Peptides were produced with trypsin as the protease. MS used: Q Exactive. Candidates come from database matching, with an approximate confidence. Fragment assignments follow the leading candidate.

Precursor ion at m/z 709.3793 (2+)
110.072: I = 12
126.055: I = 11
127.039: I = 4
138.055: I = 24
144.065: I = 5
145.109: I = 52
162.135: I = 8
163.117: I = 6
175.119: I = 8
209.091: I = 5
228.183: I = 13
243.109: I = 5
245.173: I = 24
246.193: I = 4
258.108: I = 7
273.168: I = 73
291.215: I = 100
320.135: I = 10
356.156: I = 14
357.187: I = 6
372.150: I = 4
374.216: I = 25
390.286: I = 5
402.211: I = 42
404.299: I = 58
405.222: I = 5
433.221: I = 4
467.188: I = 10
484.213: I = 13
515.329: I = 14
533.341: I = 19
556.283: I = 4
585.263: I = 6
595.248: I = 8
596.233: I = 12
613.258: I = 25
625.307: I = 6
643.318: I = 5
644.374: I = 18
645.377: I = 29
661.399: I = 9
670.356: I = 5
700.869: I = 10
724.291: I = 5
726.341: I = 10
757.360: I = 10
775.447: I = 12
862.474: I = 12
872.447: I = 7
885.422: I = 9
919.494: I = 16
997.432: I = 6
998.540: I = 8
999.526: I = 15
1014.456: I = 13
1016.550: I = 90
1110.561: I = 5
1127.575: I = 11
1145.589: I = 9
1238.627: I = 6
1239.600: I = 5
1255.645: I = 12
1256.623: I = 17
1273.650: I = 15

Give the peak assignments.
y(1) +K(+144.10) 291.215
y(2) +I 404.299
y(3) +E 533.341
y(4) +Q 661.399
y(5) +N 775.447
y(6) +S 862.474
y(7) +G 919.494
y(8) +P 1016.550
y(9) +E 1145.589
b(1) +(+144.10)-Q 273.168
b(2) +E 402.211
b(4) +PG 556.283
b(5) +S 643.318
b(6) +N 757.360
b(7) +Q 885.422
b(8) +E 1014.456
y(3)-H2O 515.329
y(4)-NH3 644.374
y(8)-H2O 998.540
y(8)-NH3 999.526
y(9)-H2O 1127.575
b(5)-H2O 625.307
b(8)-NH3 997.432
a(1) 245.173
a(2) 374.216
prec-NH3^2+ 700.869
internal NQ 243.109
internal QE 258.108
internal PGSN 356.156
internal NQE 372.150
internal PGSNQ 484.213
internal PGSNQE 613.258
tag ion 145.109

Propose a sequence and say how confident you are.
(+144.10)-QEPGSNQEIK(+144.10) [99%]